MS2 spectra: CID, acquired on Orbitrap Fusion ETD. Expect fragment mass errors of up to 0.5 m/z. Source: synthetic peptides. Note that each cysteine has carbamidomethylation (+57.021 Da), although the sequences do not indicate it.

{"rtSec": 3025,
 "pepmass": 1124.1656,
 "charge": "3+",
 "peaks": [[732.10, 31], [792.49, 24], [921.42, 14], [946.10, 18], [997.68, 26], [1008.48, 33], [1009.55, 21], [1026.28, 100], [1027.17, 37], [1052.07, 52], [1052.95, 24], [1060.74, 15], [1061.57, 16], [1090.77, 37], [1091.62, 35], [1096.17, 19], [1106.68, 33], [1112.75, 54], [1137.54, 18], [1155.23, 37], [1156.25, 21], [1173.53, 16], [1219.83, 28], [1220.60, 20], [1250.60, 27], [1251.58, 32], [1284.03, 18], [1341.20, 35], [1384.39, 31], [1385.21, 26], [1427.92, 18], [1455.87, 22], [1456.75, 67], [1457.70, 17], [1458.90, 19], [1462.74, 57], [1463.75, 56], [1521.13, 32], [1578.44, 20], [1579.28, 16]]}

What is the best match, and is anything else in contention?
QSDEGSSNQEEEGPRMFPDLESEFQAAISR
How sure: 0.99
Close rivals: -

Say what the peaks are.
* 732.10 = y13^2
* 792.49 = y7
* 921.42 = y8
* 997.68 = y17^2
* 1008.48 = y9
* 1009.55 = y9+i
* 1026.28 = y18^2
* 1060.74 = b19^2
* 1090.77 = y19^2
* 1137.54 = y10
* 1155.23 = y20^2
* 1219.83 = y21^2
* 1250.60 = y11
* 1284.03 = y22^2
* 1384.39 = y24^2
* 1427.92 = y25^2 or b25^2
* 1462.74 = y13
* 1463.75 = y13+i
* 1521.13 = y27^2
* 1578.44 = y28^2